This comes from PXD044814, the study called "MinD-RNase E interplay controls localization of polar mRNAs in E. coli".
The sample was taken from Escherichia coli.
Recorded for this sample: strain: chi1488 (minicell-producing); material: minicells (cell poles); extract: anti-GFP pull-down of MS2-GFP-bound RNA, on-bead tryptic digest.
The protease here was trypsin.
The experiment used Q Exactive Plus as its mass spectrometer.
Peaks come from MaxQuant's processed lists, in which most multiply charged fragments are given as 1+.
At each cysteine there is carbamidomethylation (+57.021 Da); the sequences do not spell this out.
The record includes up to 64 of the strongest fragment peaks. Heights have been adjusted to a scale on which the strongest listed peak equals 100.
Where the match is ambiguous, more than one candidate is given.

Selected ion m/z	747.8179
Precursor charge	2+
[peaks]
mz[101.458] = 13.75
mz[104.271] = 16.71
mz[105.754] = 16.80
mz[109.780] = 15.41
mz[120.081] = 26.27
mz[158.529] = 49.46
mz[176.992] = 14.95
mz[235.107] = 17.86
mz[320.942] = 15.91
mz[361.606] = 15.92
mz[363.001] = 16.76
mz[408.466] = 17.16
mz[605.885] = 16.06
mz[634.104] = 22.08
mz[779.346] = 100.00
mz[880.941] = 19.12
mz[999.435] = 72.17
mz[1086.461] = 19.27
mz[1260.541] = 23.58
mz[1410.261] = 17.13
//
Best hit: FSSSSGYGGGSSRVC (0.90)
Chemical formula: C60H91N19O24S | Precursor error: +0.5 ppm | Matched intensity: 49% | Cleavages seen: 4 of 14 | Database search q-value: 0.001 | Protein match: Keratin, type I cytoskeletal 9 (KRT9, P35527) | Protein's organism: Homo sapiens | Termini: one end was not made by the enzyme | Residues the ladder does not order: F1-S2, G6-Y7, G8-C15
What each peak is: 779.346 -> y8; 999.435 -> y10; 1086.461 -> y11; 1260.541 -> y13; 235.107 -> b2; 120.081 -> imm. F